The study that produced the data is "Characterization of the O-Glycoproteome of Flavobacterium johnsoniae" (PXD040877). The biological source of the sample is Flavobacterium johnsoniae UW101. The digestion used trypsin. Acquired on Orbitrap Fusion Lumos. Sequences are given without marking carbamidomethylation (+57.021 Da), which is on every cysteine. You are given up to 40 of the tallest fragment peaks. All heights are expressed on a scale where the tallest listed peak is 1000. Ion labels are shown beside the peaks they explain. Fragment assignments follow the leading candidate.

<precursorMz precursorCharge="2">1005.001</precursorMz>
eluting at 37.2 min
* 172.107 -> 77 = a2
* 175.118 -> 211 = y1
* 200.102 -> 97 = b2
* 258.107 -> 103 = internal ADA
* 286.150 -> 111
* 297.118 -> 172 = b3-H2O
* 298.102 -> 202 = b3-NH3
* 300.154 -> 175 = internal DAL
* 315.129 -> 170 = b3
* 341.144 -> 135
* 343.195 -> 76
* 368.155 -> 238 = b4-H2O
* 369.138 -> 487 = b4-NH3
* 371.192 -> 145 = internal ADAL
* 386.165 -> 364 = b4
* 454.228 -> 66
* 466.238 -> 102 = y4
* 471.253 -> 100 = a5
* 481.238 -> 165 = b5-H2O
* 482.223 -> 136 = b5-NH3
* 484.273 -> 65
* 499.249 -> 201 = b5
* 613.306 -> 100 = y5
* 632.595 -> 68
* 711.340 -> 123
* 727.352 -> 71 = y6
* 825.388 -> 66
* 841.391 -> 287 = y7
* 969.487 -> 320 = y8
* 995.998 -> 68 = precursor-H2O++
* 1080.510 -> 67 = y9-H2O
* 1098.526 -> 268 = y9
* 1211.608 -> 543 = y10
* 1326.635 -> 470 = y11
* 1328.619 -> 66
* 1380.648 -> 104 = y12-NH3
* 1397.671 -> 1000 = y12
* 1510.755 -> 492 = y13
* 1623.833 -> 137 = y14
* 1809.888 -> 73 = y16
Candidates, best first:
1. QADALIADLEKNNFGYAR	99%
Chemical formula: C88H137N25O29
Calculated monoisotopic mass: 2008.0014 Da
Bonds covered: 14 of 17
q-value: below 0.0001
From protein: D-lactate dehydrogenase (Cytochrome) (Fjoh_2129, A5FI06)
Residues: 354-371
Neutral mass: 2007.987 Da